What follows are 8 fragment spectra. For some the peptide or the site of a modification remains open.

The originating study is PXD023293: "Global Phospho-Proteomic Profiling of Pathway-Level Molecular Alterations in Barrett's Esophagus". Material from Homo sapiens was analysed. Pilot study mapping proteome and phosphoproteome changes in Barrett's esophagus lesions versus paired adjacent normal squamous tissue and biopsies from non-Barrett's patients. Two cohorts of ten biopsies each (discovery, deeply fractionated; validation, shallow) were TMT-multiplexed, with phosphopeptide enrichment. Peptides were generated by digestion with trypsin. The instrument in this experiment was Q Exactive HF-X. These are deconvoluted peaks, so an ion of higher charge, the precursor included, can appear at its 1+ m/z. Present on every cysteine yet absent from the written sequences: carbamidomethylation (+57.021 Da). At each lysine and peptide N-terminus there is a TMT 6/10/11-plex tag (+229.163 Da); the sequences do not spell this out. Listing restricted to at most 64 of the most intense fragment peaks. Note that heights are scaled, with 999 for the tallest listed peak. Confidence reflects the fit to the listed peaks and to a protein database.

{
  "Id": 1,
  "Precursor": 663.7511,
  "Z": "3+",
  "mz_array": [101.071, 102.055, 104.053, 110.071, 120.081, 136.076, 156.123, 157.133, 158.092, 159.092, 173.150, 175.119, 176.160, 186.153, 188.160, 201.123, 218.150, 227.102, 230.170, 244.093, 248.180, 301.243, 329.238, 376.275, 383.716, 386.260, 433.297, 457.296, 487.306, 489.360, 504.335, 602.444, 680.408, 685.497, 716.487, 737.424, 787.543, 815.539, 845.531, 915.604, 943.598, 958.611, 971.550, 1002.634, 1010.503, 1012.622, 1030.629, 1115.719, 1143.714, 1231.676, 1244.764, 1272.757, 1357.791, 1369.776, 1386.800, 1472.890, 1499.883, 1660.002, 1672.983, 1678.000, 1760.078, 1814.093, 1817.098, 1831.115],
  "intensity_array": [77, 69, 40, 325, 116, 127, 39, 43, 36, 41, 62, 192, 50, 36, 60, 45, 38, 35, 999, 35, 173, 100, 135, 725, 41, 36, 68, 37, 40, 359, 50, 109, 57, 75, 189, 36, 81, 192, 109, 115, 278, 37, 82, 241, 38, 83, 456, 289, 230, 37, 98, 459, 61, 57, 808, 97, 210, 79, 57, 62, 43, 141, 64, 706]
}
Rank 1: VKEQSLENLIK with an M+1 precursor
How sure: 0.90
Formula: C81[13C]12H161N18[15N]3O25
Order taken from the database: K2-E3
Fragment ions: imm. Q = 101.071 | imm. E = 102.055 | internal SL = 201.123 | intact tag = 230.170 | internal EN = 244.093 | a1 = 301.243 | b1 = 329.238 | y1 = 376.275 | internal KE = 487.306 | y2 = 489.360 | y3 = 602.444 | y4 = 716.487 | a3 = 787.543 | b3 = 815.539 | y5 = 845.531 | a4 = 915.604 | b4 = 943.598 | y6 = 958.611 | a5 = 1002.634 | b5-H2O = 1012.622 | b5 = 1030.629 | a6 = 1115.719 | b6 = 1143.714 | a7 = 1244.764 | b7 = 1272.757 | b8-NH3 = 1369.776 | b8 = 1386.800 | b9 = 1499.883 | y10 = 1660.002

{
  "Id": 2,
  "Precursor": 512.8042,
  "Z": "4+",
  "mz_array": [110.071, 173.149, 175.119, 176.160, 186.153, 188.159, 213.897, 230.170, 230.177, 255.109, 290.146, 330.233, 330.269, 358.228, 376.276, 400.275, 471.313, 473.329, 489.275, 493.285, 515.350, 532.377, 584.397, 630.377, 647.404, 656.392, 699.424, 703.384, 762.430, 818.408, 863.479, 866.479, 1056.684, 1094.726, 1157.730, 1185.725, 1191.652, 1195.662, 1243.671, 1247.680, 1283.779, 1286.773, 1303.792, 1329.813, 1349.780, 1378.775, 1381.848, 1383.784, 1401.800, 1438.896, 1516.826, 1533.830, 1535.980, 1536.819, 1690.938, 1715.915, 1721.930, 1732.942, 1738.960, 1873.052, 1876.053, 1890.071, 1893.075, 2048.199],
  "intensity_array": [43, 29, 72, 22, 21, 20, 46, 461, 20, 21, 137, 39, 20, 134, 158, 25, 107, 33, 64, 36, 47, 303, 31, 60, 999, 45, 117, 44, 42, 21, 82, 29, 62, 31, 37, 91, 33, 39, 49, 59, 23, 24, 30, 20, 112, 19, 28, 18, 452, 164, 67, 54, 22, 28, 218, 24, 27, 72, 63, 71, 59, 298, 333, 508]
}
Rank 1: QLIDKETN(+0.98)DRK
How sure: 0.99
Formula: C80[13C]12H157N20[15N]3O28
From protein: Desmoplakin (DSP, P15924)
Order taken from the database: none
Fragment ions: intact tag = 230.170 | a1 = 330.233 | b1 = 358.228 | y1 = 376.276 | b2 = 471.313 | y2-NH3 = 515.350 | y2 = 532.377 | b3 = 584.397 | y3-NH3 = 630.377 | y3 = 647.404 | b4 = 699.424 | internal DKET = 703.384 | y4 = 762.430 | y5 = 863.479 | b5 = 1056.684 | a6 = 1157.730 | b6 = 1185.725 | b7 = 1286.773 | y7 = 1349.780 | b8-H2O = 1383.784 | b8 = 1401.800 | b9 = 1516.826 | p = 2048.199

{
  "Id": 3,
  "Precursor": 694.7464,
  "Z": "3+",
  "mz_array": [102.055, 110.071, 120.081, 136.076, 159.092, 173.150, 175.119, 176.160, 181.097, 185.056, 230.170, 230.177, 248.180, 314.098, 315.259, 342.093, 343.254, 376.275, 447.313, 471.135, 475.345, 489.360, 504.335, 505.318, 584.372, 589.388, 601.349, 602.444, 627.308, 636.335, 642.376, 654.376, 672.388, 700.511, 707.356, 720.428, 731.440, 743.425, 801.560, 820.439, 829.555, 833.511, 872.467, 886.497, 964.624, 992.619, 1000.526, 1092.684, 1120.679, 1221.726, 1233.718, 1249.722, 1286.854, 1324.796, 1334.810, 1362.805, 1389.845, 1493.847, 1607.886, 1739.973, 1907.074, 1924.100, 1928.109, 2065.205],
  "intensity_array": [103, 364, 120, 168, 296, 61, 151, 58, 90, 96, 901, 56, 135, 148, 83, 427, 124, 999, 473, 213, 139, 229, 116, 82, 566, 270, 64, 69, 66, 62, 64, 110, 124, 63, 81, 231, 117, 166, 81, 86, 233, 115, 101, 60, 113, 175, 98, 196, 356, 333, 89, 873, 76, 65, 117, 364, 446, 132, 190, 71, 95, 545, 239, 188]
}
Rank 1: LKEYQELMNVK
How sure: 0.99
Formula: C86[13C]12H163N18[15N]3O25S
Order taken from the database: none
Fragment ions: imm. E = 102.055 | imm. Y = 136.076 | intact tag = 230.170 | a1 = 315.259 | b1 = 343.254 | y1 = 376.275 | y2 = 475.345 | y3 = 589.388 | b2 = 700.511 | y4 = 720.428 | a3 = 801.560 | b3 = 829.555 | y5 = 833.511 | a4 = 964.624 | b4 = 992.619 | a5 = 1092.684 | b5 = 1120.679 | a6 = 1221.726 | b6 = 1249.722 | a7 = 1334.810 | b7 = 1362.805 | b8 = 1493.847 | b9 = 1607.886 | y10 = 1739.973

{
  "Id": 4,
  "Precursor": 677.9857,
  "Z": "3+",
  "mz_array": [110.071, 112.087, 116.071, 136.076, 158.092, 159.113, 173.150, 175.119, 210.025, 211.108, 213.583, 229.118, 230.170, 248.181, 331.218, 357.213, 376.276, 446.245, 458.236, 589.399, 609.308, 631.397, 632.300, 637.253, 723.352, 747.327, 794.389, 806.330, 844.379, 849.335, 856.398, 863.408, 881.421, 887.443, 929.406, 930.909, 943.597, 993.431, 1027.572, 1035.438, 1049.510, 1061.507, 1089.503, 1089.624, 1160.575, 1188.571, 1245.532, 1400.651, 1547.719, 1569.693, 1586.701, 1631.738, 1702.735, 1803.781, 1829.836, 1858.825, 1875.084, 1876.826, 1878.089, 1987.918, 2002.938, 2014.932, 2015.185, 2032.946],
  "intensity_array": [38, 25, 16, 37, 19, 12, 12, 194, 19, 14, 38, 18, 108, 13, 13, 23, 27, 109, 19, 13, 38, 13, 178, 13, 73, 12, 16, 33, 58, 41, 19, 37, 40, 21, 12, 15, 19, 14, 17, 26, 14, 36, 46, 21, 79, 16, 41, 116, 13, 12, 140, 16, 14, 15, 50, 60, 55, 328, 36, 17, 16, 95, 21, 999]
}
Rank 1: no peptide assigned

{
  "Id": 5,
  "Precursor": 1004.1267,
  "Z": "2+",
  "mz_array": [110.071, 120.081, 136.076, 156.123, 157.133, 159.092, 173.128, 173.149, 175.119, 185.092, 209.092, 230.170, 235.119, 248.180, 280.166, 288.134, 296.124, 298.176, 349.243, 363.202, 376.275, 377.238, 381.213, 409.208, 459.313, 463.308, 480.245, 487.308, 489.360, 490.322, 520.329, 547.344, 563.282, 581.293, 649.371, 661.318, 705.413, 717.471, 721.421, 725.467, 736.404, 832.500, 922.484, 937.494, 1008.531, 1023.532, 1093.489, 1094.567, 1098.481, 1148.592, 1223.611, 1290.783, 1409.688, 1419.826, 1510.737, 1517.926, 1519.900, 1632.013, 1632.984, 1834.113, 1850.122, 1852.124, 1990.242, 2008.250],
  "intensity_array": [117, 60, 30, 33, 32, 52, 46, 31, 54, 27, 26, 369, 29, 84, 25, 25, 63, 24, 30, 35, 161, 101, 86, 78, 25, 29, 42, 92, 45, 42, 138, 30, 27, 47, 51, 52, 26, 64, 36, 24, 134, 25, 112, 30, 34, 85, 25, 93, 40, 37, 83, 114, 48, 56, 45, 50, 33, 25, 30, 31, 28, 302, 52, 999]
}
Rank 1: FLGASLKDEVLK
How sure: 0.99
Formula: C85[13C]12H162N17[15N]3O24
From protein: Small ribosomal subunit protein uS5 (RPS2, P15880)
Order taken from the database: A4-S5, L6-K7
Fragment ions: imm. F = 120.081 | intact tag = 230.170 | a1 = 349.243 | y1 = 376.275 | b1 = 377.238 | y2 = 489.360 | b2 = 490.322 | b3 = 547.344 | b5 = 705.413 | y4 = 717.471 | y5 = 832.500 | b8 = 1290.783 | b9 = 1419.826 | y10 = 1517.926

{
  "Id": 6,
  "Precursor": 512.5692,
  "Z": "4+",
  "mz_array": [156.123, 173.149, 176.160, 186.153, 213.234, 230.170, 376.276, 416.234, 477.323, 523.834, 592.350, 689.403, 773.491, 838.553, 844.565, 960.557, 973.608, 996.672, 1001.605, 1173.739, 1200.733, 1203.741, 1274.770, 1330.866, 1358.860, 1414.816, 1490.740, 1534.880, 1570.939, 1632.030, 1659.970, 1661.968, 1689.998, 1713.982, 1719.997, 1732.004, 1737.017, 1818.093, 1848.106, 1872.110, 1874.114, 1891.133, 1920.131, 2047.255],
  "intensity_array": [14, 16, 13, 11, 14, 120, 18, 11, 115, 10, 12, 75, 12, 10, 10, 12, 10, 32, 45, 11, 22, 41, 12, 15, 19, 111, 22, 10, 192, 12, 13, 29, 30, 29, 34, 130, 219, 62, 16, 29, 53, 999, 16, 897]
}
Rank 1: GEKVEKPDTK
How sure: 0.90
Formula: C80[13C]16H163N17[15N]4O26
From protein: Large ribosomal subunit protein eL6 (RPL6, Q02878)
Order taken from the database: G1-E2, V4-E5
Fragment ions: intact tag = 230.170 | y1 = 376.276 | b2 = 416.234 | y2 = 477.323 | y5++ = 523.834 | y3 = 592.350 | y4 = 689.403 | b3 = 773.491 | a5 = 973.608 | b5 = 1001.605 | y7 = 1274.770 | a6 = 1330.866 | b6 = 1358.860 | b8 = 1570.939 | y8 = 1632.030 | p = 2047.255

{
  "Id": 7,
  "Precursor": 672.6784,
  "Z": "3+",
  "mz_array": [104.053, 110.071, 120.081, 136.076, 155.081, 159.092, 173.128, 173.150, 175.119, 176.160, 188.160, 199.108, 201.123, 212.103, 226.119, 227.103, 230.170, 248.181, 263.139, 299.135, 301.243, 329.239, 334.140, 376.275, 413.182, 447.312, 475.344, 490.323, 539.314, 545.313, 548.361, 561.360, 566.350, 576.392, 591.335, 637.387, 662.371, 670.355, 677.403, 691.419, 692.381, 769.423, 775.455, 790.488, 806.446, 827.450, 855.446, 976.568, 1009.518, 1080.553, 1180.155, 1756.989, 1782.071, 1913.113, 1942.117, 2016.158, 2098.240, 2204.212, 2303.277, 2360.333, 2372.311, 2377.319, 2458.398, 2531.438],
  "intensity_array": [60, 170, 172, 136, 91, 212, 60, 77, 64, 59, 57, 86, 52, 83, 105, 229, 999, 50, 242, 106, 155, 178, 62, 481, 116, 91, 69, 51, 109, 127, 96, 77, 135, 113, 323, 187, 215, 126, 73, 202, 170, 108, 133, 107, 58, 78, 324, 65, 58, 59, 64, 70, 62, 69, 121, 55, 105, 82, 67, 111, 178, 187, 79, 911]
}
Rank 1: HTAMVSWGGVSIPNSPF
How sure: 0.70
Fragment ions: imm. M = 104.053 | imm. H = 110.071 | imm. F = 120.081 | imm. W = 159.092 | intact tag = 230.170 | y2 = 263.139 | b3 = 539.314 | b4 = 670.355 | b5 = 769.423

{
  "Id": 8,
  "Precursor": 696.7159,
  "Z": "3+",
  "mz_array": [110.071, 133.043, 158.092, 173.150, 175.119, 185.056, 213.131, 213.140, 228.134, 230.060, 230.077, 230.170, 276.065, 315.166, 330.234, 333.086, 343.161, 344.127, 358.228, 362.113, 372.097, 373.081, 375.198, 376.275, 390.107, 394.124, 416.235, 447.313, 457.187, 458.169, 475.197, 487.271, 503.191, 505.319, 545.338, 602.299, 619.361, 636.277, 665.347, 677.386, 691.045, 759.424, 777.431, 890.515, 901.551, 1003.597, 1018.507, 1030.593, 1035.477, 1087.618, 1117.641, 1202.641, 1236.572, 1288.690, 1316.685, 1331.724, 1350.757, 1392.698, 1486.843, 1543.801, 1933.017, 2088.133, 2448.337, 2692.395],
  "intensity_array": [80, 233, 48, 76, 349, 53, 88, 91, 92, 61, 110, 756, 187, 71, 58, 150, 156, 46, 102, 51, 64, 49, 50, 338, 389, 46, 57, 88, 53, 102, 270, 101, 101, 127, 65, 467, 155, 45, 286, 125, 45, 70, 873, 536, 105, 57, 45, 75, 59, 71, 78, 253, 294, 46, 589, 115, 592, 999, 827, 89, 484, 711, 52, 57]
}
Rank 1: QEDPQTKEEVASLR
How sure: 0.65
Fragment ions: y1-NH3 = 158.092 | y1 = 175.119 | intact tag = 230.170 | a1 = 330.234 | b1 = 358.228 | b2 = 487.271 | y5 = 545.338 | b3 = 602.299 | p-NH3+++ = 691.045 | y11 = 1486.843 | b9 = 1543.801 | p = 2088.133